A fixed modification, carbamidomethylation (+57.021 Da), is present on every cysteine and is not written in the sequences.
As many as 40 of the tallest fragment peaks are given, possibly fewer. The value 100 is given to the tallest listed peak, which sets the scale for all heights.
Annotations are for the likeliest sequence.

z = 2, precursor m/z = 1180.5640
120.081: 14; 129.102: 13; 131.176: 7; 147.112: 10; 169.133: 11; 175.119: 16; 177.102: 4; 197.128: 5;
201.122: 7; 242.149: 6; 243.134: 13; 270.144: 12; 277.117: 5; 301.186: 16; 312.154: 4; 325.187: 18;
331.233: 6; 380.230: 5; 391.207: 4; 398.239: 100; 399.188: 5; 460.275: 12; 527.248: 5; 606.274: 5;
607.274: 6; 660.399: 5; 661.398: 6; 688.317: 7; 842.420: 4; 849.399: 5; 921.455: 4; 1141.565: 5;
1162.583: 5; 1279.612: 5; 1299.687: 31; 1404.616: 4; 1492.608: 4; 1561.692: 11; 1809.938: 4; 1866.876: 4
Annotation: 147.11 = y1, 301.19 = y3, 398.24 = y4, 842.42 = y8, 1141.57 = y11, 399.19 = b4, 527.25 = b5, 129.10 = y1-18, 380.23 = y4-18, 312.15 = int DPV, 325.19 = int PVQ
Top candidate: SDPVQYNQSSLGEIEDSLPPGK
Estimated confidence: 0.90
Alternative assignments: -
Modifications: none | Formula: C101H158N26O39 | Error: -1.9 ppm | Intensity explained: 45% | Backbone bonds with an ion: 7 of 21 | Protein match: Intermembrane lipid transfer protein VPS13A (Vps13a, Q5H8C4) | Residues: 2415-2436 | Organism: Mus musculus | Measured neutral mass: 2359.113 Da

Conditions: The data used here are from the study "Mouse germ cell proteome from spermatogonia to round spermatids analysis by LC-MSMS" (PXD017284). The sample under study is from Mus musculus. The sample: material: male germ cells; time: round spermatids; fraction: fraction 1. Enzyme used for proteolysis: trypsin. Mass spectrometer: Q Exactive HF. Fragmentation method: HCD.